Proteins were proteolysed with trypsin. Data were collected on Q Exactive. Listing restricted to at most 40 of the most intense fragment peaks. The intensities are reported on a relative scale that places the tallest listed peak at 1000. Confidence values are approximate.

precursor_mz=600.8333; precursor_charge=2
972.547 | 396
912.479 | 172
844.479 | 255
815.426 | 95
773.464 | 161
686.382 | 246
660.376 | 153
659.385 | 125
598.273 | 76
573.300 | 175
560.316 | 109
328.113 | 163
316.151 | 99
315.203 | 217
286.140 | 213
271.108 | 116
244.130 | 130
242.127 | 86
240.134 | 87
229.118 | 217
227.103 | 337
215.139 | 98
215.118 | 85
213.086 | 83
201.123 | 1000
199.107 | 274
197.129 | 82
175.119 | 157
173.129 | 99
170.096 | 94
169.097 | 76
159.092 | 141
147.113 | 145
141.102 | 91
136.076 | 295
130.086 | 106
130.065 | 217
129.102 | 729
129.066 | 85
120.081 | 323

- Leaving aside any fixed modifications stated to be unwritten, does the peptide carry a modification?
  Modifications to report: none.

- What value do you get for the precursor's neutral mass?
  First m/z − 1.00728, then × 2: 1199.652 Da.

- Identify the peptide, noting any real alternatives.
  DIGAAIERVEK
Assignment confidence: near certain

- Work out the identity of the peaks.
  {"y1-H2O": 129.102, "y1-NH3": 130.086, "y1": 147.113, "a2": 201.123, "b2": 229.118, "b3": 286.140, "y9": 972.547}

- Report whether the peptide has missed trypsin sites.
  The chain stayed uncut after R8, which makes 1.

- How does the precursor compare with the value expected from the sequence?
  The computed m/z is 600.8328; the error is therefore +0.9 ppm.

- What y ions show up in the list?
  y1 and y9.

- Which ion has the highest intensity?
  m/z 201.123, ion a2, the first 2 residues (DI), charge 1+, minus CO.